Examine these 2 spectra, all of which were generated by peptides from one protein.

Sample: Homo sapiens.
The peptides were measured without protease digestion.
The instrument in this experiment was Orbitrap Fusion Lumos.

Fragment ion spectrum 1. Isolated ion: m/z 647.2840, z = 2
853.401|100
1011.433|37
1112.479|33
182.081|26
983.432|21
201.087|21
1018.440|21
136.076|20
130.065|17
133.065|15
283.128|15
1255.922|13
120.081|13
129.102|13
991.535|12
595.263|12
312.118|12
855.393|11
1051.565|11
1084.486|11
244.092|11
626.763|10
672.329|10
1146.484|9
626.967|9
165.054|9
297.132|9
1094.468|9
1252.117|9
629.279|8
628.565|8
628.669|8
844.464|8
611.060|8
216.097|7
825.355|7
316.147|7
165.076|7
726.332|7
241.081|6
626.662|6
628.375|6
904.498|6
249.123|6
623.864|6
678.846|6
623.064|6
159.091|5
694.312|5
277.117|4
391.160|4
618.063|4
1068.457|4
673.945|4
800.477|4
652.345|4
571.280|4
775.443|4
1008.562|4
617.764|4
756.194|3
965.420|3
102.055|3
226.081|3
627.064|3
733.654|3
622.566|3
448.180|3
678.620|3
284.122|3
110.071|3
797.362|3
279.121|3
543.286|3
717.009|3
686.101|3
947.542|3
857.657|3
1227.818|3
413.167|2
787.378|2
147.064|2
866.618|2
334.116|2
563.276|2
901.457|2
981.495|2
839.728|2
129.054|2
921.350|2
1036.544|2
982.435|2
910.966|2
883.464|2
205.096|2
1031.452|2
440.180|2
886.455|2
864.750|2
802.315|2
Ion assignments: 182.08 = y1 +Y; 283.13 = y2 +T; 853.40 = y6; 982.44 = y7 +E; 241.08 = b2 +(-17.03)-QE; 312.12 = b3 +A; 694.31 = b6 +EPR; 825.36 = b7 +M; 1011.43 = b8 +W; 1112.48 = b9 +T; 965.42 = y7-NH3; 1094.47 = b9-H2O; 284.12 = a3; 797.36 = a7; 983.43 = a8; 1084.49 = a9; 571.28 = PRMW internal; 672.33 = PRMWT internal; 102.06 = E immonium; 136.08 = Y immonium; 159.09 = W immonium
Hits: {"(-17.03)-QEAEPRMWTY": 0.99}

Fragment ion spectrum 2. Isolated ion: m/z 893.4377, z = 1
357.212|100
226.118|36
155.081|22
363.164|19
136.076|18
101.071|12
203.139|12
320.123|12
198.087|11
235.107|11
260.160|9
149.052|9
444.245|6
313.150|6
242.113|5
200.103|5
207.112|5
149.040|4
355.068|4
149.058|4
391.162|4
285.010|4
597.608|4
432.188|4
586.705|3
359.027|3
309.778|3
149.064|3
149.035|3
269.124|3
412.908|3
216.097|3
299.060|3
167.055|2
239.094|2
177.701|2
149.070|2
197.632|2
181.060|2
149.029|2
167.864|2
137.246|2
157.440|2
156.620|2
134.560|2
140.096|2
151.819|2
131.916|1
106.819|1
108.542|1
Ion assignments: 203.14 = y2 +AL; 260.16 = y3 +G; 357.21 = y4 +P; 444.25 = y5 +S; 235.11 = b2 +YA; 363.16 = b3 +Q; 432.19 = b4-H2O; 207.11 = a2; 155.08 = PG internal; 198.09 = QS-H2O internal; 200.10 = AQ internal; 216.10 = QS internal; 226.12 = PGA internal; 242.11 = SPG internal; 313.15 = SPGA internal; 101.07 = Q immonium; 136.08 = Y immonium
Hits: {"YAQSSPGAL": 0.99}

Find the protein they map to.
Zinc finger protein 609 (ZNF609, O15014).

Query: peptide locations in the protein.
YAQSSPGAL (903-911), QEAEPRMWTY (1134-1143).

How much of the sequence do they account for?
Together they cover 19 out of 1411 residues (1%).